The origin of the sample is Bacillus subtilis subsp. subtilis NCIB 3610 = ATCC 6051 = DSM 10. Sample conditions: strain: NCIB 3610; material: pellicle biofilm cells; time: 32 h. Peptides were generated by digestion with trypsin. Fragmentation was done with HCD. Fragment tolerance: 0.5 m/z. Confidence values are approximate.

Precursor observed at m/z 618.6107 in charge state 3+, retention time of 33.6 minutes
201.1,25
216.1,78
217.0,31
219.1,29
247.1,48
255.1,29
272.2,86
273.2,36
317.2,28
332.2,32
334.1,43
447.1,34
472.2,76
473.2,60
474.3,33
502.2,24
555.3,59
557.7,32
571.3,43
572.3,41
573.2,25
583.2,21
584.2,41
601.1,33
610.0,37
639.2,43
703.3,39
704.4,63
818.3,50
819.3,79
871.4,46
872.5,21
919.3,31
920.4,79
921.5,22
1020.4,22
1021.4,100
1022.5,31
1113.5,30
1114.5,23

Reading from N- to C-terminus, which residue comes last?
Lysine, i.e. K.

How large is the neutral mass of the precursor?
Take the m/z, subtract 1.00728, multiply what remains by 3, and you get 1852.810 Da.

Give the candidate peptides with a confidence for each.
1) LSMDMYGNASSLHDAGGK - very strong, 99%

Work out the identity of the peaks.
472.2 y10^2; 704.4 y14^2 or b13^2; 871.4 y9; 639.2 y13^2; 584.2 y6; 447.1 y5 or b4; 332.2 y4; 557.7 y12^2; 1113.5 y12; 201.1 b2; 1114.5 y12 iso1; 872.5 y9 iso1

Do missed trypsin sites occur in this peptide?
No site was missed.

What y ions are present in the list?
y4, y6, y9, y10, y12 and y13.

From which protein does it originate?
Putative cysteine desulfurase NifS (nifS, P38033), residues 23 to 40.

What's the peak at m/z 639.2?
The ion at m/z 639.2 is y13^2, corresponding to the last 13 residues (YGNASSLHDAGGK), charge 2+.